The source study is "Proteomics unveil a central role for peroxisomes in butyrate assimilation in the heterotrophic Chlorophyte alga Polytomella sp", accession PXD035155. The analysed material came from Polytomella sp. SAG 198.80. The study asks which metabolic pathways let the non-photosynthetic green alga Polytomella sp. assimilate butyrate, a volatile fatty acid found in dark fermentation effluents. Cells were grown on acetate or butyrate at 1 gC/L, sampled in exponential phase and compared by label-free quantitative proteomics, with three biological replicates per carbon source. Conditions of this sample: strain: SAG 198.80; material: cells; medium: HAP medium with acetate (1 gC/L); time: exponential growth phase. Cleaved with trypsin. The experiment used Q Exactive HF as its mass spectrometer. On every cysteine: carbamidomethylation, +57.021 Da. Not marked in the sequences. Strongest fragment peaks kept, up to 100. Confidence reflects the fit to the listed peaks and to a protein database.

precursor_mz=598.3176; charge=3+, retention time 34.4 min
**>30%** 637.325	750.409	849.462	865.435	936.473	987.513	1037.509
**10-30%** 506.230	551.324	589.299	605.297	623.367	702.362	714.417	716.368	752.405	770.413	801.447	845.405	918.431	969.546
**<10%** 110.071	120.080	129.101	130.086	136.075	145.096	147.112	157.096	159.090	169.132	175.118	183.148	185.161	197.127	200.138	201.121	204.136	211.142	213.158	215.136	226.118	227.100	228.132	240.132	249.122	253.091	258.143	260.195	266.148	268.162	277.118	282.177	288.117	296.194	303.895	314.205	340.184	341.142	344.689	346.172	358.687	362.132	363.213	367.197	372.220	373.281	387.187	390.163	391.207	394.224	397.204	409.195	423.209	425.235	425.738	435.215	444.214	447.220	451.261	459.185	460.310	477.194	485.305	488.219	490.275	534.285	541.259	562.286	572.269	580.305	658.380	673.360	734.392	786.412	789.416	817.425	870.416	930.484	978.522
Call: VPGVHDPLEPEYSILK (0.99)
PTMs: none; Molecular formula: C83H129N19O25; Calculated monoisotopic mass: 1791.9407 Da; Error: -5.4 ppm; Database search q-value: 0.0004; From protein: Limiting CO2-inducible protein B/C beta carbonyic anhydrase domain-containing protein (PPAR00522_LOCUS7207, A0A7S0YBD0); Order not shown by the fragments: V1-P2, V4-H5
Identified fragments:
147.112: y1 +K
260.195: y2 +L
373.281: y3 +I
460.310: y4 +S
623.367: y5 +Y
752.405: y6 +E
849.462: y7 +P
425.235: y7^2
978.522: y8 +E
770.413: y13^2
197.127: b2 +VP
490.275: b5 +GVH
605.297: b6 +D
702.362: b7 +P
129.101: y1-H2O
130.086: y1-NH3
734.392: y6-H2O
169.132: a2
110.071: immonium H
136.075: immonium Y
425.738: y7^2+i